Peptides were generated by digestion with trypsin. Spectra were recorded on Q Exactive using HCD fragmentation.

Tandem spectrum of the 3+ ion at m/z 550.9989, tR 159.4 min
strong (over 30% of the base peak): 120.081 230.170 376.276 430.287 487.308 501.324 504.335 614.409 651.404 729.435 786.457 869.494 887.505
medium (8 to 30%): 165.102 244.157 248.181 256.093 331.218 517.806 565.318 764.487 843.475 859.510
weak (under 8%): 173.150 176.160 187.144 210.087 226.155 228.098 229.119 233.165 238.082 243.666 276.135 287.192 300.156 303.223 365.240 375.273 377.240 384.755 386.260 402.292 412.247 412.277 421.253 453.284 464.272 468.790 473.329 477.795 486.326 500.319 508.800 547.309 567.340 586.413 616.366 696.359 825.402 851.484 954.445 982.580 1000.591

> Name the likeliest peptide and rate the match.
  (+229.16)-TVALDGTLFQK(+229.16) - 0.99

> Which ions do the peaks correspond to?
m/z 120.081: imm F
m/z 229.119: int LD
m/z 230.170: intact tag
m/z 244.157: y2-NH3++
m/z 276.135: int FQ
m/z 300.156: int ALD
m/z 303.223: a1
m/z 331.218: b1
m/z 376.276: y1
m/z 402.292: a2
m/z 412.277: b2-H2O
m/z 430.287: b2
m/z 473.329: a3
m/z 486.326: y2-H2O
m/z 487.308: y2-NH3
m/z 501.324: b3
m/z 504.335: y2
m/z 586.413: a4
m/z 614.409: b4
m/z 651.404: y3
m/z 729.435: b5
m/z 764.487: y4
m/z 786.457: b6
m/z 859.510: a7
m/z 869.494: b7-H2O
m/z 887.505: b7
m/z 982.580: b8-H2O
m/z 1000.591: b8

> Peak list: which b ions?
b1, b2, b3, b4, b5, b6, b7 and b8.

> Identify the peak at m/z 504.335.
m/z 504.335 is due to y2, that is, the last 2 residues (QK), charge 1+.

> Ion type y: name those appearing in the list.
y1, y2, y3 and y4.

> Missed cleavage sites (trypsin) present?
Zero.